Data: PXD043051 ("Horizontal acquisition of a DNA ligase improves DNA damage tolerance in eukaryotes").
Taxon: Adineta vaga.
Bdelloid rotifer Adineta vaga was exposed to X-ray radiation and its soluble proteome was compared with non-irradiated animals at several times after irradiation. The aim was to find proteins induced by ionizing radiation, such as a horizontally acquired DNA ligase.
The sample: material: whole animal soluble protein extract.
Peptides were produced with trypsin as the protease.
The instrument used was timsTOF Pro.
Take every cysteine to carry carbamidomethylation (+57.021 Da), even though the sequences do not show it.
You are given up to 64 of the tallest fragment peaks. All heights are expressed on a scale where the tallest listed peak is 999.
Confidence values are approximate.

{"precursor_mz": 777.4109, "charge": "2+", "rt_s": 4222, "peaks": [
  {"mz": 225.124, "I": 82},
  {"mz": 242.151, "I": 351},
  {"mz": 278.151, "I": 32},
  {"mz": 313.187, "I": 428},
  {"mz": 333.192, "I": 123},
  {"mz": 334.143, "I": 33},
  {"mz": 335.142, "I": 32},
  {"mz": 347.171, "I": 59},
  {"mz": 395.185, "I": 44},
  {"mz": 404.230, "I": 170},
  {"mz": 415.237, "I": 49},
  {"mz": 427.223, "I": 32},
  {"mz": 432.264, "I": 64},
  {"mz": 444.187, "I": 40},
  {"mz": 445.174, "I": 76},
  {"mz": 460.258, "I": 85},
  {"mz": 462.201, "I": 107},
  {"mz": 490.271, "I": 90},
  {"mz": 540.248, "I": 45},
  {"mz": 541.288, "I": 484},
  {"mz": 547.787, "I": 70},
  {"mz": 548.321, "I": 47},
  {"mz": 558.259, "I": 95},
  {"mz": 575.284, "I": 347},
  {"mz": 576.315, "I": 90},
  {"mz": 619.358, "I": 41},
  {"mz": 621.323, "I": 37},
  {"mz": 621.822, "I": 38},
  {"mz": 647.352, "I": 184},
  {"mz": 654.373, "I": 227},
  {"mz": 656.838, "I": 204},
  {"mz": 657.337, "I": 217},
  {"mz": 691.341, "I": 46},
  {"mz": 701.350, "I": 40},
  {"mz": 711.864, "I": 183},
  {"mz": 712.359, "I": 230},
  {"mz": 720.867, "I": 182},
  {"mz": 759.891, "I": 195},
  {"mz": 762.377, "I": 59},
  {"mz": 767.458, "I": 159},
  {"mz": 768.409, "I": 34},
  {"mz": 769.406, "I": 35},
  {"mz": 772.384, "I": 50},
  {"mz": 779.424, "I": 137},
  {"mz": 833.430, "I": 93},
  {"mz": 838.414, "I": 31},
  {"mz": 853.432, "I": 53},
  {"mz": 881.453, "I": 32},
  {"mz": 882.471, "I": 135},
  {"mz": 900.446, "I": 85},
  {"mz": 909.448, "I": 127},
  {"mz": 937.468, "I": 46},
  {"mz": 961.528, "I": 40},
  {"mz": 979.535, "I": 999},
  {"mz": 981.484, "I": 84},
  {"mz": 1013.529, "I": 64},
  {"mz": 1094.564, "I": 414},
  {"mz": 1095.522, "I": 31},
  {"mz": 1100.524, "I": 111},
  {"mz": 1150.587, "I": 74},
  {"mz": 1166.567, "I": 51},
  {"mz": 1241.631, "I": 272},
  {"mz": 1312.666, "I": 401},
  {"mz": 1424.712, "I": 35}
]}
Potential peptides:
  LQAFDPDIIHAWK (prob. 99%)
Modifications: none
Calculated monoisotopic mass: 1552.8038 Da
Backbone bonds with an ion: 10 of 12
Observed mass: 1552.807 Da
Order not fixed by the main ion series: P6-D7, W12-K13
Matched peaks: 225.12 b(2)-NH3+, 242.15 b(2)+, 313.19 b(3)+, 333.19 y(2)+, 347.17 internal-QAF, 395.19 internal-HAW, 404.23 y(3)+, 432.26 a(4)+, 460.26 b(4)+, 462.20 internal-QAFD, 490.27 y(8)++, 541.29 y(4)+, 547.79 y(9)++, 558.26 b(5)-NH3+, 575.28 b(5)+, 576.32 internal-PDIIH, 621.32 y(10)++, 621.82 y(10)++ isotope, 647.35 internal-PDIIHA, 654.37 y(5)+, 656.84 y(11)++, 657.34 y(11)++ isotope, 711.86 y(12)-H2O++, 712.36 y(12)-NH3++, 720.87 y(12)++, 767.46 y(6)+, 768.41 prec-H2O++, 900.45 b(8)+, 961.53 y(8)-H2O+, 979.54 y(8)+, 1013.53 b(9)+, 1094.56 y(9)+, 1150.59 b(10)+, 1241.63 y(10)+, 1312.67 y(11)+